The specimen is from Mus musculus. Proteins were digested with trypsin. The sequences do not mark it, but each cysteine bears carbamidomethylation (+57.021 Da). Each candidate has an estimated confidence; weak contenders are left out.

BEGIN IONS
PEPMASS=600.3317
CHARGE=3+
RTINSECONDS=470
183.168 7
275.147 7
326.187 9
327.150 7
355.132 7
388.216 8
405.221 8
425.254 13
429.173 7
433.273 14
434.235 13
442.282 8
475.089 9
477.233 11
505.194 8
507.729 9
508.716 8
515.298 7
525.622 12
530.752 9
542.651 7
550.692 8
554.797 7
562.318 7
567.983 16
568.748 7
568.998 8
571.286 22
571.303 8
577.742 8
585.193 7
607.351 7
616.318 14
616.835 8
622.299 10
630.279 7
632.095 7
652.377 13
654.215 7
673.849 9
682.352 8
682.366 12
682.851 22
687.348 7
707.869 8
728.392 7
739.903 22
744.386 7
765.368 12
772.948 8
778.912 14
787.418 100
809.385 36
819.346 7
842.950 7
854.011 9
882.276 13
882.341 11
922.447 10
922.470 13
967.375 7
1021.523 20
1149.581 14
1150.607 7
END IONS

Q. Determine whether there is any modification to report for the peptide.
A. No, nothing to report.

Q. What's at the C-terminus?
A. Arginine, written R.

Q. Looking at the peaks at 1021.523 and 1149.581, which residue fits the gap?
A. Measured gap 128.058 versus residue mass 128.059: a match to glutamine (Q).

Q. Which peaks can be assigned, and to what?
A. 571.286 y4; 809.385 y6; 922.470 y7; 1021.523 y8; 1149.581 y9; 682.352 y11^2; 787.418 y13^2; 567.983 y14^3; 616.318 y10-NH3^2; 778.912 y13-NH3^2; 842.950 y14-NH3^2; 739.903 b13-H2O^2

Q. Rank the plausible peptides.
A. PKPIDVQVITHHMQR
ID confidence: firm